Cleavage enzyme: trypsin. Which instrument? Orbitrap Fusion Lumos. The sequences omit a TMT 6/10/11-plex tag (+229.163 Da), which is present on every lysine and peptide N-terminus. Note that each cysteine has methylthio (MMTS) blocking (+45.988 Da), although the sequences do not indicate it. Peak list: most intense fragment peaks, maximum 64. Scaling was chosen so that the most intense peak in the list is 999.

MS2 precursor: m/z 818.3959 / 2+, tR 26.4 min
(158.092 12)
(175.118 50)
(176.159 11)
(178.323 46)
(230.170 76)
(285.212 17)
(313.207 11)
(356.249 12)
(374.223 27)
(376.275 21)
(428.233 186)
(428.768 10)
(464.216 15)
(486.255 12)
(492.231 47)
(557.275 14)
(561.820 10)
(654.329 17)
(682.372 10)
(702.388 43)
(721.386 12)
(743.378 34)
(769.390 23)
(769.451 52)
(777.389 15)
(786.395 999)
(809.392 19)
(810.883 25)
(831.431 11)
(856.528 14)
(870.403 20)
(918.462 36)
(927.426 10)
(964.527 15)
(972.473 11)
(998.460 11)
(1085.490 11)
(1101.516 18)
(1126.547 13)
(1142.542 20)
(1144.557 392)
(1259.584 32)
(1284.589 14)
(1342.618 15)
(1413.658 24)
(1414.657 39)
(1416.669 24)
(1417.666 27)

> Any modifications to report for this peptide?
Yes. To report: oxidation on M1.

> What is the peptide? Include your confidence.
M(ox)DPESEGASQALR, confident

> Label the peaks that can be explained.
158.092 is y1-NH3 | 175.118 is y1 | 230.170 is intact tag | 428.233 is b2-CH4SO | 492.231 is b2 | 654.329 is b4-CH4SO | 702.388 is y7 | 786.395 is p-CH4SO^2 | 809.392 is p-H2O^2 | 831.431 is y8 | 870.403 is b6-CH4SO | 918.462 is y9 | 927.426 is b7-CH4SO | 998.460 is b8-CH4SO | 1085.490 is b9-CH4SO | 1126.547 is y11-H2O | 1144.557 is y11 | 1259.584 is y12 | 1284.589 is b11-CH4SO

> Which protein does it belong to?
Pre-B-cell leukemia transcription factor-interacting protein 1 (Pbxip1, Q3TVI8), residues 30 to 42.

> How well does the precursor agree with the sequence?
The deviation from the calculated m/z of 818.3959 is 0.0 ppm.

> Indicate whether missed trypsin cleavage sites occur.
Count: 0.

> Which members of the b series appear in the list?
b2.